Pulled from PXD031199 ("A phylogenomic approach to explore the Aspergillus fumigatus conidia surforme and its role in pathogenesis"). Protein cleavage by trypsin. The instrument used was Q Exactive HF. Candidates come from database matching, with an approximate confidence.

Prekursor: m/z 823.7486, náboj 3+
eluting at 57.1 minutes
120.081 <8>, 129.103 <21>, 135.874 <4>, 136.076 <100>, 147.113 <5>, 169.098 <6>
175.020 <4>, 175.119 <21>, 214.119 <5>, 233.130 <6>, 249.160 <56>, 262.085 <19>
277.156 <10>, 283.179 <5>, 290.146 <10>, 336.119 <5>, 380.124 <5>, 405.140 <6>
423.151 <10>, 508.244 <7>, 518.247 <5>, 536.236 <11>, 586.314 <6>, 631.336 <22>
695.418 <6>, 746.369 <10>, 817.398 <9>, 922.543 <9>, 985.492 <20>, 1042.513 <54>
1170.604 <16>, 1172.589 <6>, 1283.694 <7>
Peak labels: {"y1 +R": 175.119, "y2 +D": 290.146, "y4 +VE": 518.247, "y5 +L": 631.336, "y6 +D": 746.369, "y7 +A": 817.398, "y9 +PA": 985.492, "y10 +G": 1042.513, "y11 +K": 1170.604, "y12 +L": 1283.694, "b2 +YL": 277.156, "a2": 249.160, "PA internal": 169.098, "GGM(ox) internal": 262.085, "GYD internal": 336.119, "SGYD internal": 423.151, "immonium Y": 136.076}
First choice: YLGGM(ox)LSGYDLLKGPAADLVEDR
Conf.: 99%
Other possibilities: none close
Molecular formula: C109H173N27O36S
Theoretical neutral mass: 2468.2257 Da
Precursor error: -0.7 ppm
Explained intensity: 77%
From protein: Probable mannosyl-oligosaccharide alpha-1,2-mannosidase 1B (mns1B, Q4WRZ5)
Protein positions: 119-141
Order not fixed by the main ion series: Y1-L2, G3-L11, P15-A16, V20-E21